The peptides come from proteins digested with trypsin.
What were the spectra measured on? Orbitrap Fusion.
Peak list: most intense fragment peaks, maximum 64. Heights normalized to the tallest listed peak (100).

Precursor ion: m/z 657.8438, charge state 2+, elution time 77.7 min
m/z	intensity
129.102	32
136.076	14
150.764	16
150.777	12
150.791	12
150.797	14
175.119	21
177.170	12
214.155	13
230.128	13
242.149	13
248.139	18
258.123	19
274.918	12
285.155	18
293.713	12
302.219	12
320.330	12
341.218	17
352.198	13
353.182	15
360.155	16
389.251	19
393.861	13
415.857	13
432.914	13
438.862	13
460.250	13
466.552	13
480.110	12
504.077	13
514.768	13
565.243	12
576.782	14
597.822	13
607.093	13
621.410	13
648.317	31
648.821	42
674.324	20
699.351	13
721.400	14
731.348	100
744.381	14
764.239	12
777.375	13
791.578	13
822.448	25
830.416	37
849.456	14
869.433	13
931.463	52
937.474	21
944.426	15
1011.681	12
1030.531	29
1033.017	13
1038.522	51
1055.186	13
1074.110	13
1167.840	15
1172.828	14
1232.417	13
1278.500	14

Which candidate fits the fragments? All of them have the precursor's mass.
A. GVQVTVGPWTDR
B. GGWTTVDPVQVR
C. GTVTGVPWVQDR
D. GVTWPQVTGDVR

Option: A; peptide: GVQVTVGPWTDR. b and y ions matched: 7 for A, 1 for B, 1 for C and 1 for D.

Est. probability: 99%
Peak identities:
175.119	y(1)
674.324	y(5)
731.348	y(6)
830.416	y(7)
931.463	y(8)
1030.531	y(9)
285.155	b(3)
129.102	a(2)